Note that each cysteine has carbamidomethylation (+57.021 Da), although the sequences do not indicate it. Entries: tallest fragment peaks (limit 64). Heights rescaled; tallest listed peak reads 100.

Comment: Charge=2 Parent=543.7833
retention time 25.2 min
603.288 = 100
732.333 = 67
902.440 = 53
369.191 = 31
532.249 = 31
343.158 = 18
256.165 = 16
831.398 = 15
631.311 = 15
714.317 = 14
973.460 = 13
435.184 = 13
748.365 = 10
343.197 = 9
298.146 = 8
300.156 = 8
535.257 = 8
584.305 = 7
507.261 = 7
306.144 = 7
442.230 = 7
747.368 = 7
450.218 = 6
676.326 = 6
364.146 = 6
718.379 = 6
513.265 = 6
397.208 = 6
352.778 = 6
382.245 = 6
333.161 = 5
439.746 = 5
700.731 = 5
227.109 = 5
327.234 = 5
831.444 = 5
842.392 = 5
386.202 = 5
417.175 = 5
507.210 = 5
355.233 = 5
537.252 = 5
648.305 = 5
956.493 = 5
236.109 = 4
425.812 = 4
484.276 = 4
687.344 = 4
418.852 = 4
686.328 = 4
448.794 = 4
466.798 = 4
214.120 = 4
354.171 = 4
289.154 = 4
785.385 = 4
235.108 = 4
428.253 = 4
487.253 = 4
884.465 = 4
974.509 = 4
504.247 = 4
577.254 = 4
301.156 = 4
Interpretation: IAAVEAYAAAH
Estimated probability: 0.99
Elemental formula: C49H75N13O15 | Calculated monoisotopic mass: 1085.5506 Da | Share of listed intensity explained: 61% | Bond coverage: 8 of 10 | From protein: Adenine deaminase (CCNA_03284, B8H3Z4) | Location: 334-344 | Residues whose order the peaks leave open: A9-H11
Fragment assignments:
* 603.288 = y6
* 732.333 = y7
* 902.440 = y9
* 369.191 = y4
* 532.249 = y5
* 256.165 = b3
* 831.398 = y8
* 714.317 = y7-H2O
* 973.460 = y10
* 435.184 = internal EAYA
* 298.146 = y3
* 300.156 = internal AVE
* 306.144 = internal AYA
* 718.379 = b7
* 355.233 = b4
* 484.276 = b5
* 214.120 = internal AAA
* 235.108 = internal AY

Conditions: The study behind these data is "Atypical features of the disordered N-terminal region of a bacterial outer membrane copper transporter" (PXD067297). The material is from Caulobacter vibrioides NA1000. Conditions of this sample: strain: NA1000; medium: PYE. Cleavage enzyme: trypsin. Recorded on timsTOF Pro.